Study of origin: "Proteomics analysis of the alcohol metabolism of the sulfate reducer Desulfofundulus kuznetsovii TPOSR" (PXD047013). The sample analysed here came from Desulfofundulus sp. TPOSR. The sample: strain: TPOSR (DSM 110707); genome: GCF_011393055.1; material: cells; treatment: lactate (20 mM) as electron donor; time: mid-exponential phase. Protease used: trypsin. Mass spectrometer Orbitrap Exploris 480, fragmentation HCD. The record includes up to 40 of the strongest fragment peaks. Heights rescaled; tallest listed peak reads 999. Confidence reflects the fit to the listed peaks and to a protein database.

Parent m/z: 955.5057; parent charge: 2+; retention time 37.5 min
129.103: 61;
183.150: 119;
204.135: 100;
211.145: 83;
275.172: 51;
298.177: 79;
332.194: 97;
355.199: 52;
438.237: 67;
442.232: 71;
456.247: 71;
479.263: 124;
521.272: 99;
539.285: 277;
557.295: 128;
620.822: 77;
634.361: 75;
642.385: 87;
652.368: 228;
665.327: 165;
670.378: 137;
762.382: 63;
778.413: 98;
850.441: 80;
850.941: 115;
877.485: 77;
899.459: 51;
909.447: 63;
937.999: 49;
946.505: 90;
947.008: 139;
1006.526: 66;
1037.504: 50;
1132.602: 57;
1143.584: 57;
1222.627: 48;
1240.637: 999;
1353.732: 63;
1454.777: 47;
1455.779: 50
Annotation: 204.14: y2, 275.17: y3, 332.19: y4, 479.26: y5, 665.33: y7, 778.41: y8, 877.49: y9, 1006.53: y10, 1143.58: y11, 1240.64: y12, 620.82: y12++, 1353.73: y13, 1454.78: y14, 850.44: y17++, 211.15: b2, 298.18: b3, 355.20: b4, 456.25: b5, 557.30: b6, 670.38: b7, 1132.60: b11, 129.10: y1-H2O, 1222.63: y12-H2O, 438.24: b5-H2O, 539.29: b6-H2O, 652.37: b7-H2O, 183.15: a2, 642.39: a7, 946.51: p-H2O++, 850.94: y17++ iso1, 947.01: p-H2O++ iso1, 1455.78: y14 iso1
Sequence: PLSGTTIPHEVIGEFGAGK
Estimated probability: 99%
Modified residues: none
Formula: C86H136N22O27
Monoisotopic mass: 1908.9945 Da
Intensity explained: 88%
Cleavages seen: 15 of 18
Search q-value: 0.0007
Precursor neutral mass: 1908.997 Da
Residues whose order the peaks leave open: P1-L2, G13-E14, G18-K19